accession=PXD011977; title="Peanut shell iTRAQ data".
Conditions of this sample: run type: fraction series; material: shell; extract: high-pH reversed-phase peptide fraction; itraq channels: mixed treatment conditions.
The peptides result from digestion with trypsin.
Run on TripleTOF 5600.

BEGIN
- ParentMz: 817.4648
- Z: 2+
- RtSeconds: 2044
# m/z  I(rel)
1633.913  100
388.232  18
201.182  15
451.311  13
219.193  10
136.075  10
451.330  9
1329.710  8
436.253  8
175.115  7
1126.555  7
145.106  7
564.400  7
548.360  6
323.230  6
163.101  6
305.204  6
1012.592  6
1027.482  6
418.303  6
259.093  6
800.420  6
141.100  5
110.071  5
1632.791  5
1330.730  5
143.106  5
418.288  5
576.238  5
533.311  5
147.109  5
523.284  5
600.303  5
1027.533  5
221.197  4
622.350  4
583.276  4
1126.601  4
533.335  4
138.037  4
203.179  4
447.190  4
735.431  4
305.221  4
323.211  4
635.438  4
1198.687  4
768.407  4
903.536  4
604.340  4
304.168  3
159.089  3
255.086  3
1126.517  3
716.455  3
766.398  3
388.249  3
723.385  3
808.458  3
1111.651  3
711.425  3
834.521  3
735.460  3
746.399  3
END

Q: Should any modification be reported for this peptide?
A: Yep: an iTRAQ 8-plex tag on the N-terminus and deamidation on N9.

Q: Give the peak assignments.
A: 388.232 is y4 | 600.303 is y6 +PN(deam) | 800.420 is y8 +SL | 1012.592 is y10 +LV | 1111.651 is y11 +V | 1198.687 is y12 +S | 436.253 is b1 +(itraq8)-M | 523.284 is b2 +S | 622.350 is b3 +V | 735.431 is b4 +L | 834.521 is b5 +V | 583.276 is y6-NH3 | 604.340 is b3-H2O | 903.536 is b6-H2O | 808.458 is p-H2O++

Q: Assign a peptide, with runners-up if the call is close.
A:
  (itraq8)-MSVLVSLPN(deam)GGVR, very strong

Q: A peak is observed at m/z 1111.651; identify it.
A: The annotation at m/z 1111.651 is y11, which stands for the last 11 residues (VLVSLPNGGVR), charge 1+.